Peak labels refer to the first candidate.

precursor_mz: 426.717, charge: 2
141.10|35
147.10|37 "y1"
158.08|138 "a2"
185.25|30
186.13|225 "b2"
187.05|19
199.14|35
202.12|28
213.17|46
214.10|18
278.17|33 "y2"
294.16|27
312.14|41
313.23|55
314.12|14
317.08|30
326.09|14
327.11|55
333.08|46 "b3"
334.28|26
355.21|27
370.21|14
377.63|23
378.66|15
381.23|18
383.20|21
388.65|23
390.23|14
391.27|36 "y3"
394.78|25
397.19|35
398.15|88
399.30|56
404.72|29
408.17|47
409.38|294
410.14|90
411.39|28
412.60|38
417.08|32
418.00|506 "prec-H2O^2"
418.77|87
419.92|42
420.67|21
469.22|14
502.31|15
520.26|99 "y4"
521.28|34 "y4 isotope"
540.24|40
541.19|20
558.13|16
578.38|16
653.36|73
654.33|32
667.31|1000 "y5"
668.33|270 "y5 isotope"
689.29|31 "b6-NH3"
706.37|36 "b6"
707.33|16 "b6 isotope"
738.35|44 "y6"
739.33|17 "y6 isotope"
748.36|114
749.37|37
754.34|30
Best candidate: NAFELMK (0.99)
PTMs: none
Formula: C38H61N9O11S
Calculated mass: 851.4211 Da
Intensity explained: 57%
Protein: Isocitrate lyase (aceA, P0A9G6)
Residues: 167-173
Neutral mass: 851.419 Da
Cleavage: one end was not made by the enzyme

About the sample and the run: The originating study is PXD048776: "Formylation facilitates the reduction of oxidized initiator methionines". Taxonomy: Escherichia coli. Recorded for this sample: method: C18 nanoLC, Orbitrap Fusion Lumos, positive mode, DDA CID. Protease for the digest: trypsin. Method used for fragmentation: CID. Expect fragment mass errors of up to 0.5 m/z.